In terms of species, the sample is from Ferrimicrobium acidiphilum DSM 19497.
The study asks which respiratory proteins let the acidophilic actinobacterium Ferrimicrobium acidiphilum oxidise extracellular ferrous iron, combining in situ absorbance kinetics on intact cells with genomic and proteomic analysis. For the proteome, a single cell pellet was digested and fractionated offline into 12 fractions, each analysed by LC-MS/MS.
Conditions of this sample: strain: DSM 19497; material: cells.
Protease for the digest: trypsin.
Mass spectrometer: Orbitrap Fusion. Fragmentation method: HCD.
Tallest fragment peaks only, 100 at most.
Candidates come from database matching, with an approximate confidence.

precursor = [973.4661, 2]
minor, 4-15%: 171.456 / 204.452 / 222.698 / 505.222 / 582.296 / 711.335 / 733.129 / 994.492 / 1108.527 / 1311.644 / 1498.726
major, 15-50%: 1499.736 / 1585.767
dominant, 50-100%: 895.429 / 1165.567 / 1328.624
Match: TTSASGIYGNVGQSNYGAAK
Match confidence: 0.90
Precursor mass error: -0.0 ppm
Cleavages seen: 8 of 19
Precursor neutral mass: 1944.918 Da
Peptide ends: one end was not made by the enzyme
Peak annotations:
y13: 1328.62
y12: 1165.57
y9: 895.43
y16: 1585.77
y15 isotope: 1499.74
y10: 994.49
b12: 1108.53
b6: 505.22
y15: 1498.73